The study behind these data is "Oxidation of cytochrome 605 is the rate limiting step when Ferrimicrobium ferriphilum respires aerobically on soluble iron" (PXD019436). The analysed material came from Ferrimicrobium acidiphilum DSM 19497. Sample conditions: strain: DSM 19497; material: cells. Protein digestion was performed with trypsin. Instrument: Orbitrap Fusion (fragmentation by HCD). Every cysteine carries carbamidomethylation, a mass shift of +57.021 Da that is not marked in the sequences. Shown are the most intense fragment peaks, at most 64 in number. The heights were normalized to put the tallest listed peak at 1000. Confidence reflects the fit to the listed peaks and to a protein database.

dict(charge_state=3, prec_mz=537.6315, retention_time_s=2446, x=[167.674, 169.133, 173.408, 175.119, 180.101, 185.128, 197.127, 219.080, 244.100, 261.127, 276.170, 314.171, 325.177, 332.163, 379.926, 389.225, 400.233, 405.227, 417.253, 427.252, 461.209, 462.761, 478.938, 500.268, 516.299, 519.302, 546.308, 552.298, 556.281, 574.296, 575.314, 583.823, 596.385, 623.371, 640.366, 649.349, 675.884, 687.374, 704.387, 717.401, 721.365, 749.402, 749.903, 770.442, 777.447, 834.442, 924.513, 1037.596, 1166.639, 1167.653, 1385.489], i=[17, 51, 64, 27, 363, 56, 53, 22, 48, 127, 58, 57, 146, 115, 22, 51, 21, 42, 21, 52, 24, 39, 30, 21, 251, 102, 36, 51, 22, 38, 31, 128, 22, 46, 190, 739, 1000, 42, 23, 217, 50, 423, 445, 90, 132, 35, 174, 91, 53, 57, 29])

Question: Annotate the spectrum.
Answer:
y1+ +R	175.119
y3+ +VM	405.227
y4+ +F	552.298
y5+ +P	649.349
y5++	325.177
y6+ +K	777.447
y6++	389.225
y7+ +F	924.513
y7++	462.761
y8+ +L	1037.596
y8++	519.302
y9+ +E	1166.639
y9++	583.823
y10++ +L	640.366
y11++ +A	675.884
y12++ +M[Oxidation]	749.402
b2+ +LM[Oxidation]	261.127
b3+ +A	332.163
b5+ +LE	574.296
b6+ +L	687.374
b7+ +F	834.442
y9-NH3++	575.314
y12-CH4SO++	717.401
b2-CH4SO+	197.127
b5-H2O+	556.281
b7-CH4SO+	770.442
precursor-CH4SO+++	516.299
int AL	185.128
int M[Oxidation]A	219.080
int FK	276.170
int ALE	314.171
int ALEL	427.252
int M[Oxidation]ALE	461.209
y12++ iso1	749.903

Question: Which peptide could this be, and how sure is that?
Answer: LM[Oxidation]ALELFKPFVMR
Match confidence: 99%

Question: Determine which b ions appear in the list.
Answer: b2, b3, b5, b6 and b7.

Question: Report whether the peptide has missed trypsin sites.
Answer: No.

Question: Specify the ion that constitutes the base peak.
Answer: The peak at m/z 675.884 is the ion y11++, which here means the last 11 residues (ALELFKPFVMR), charge 2+.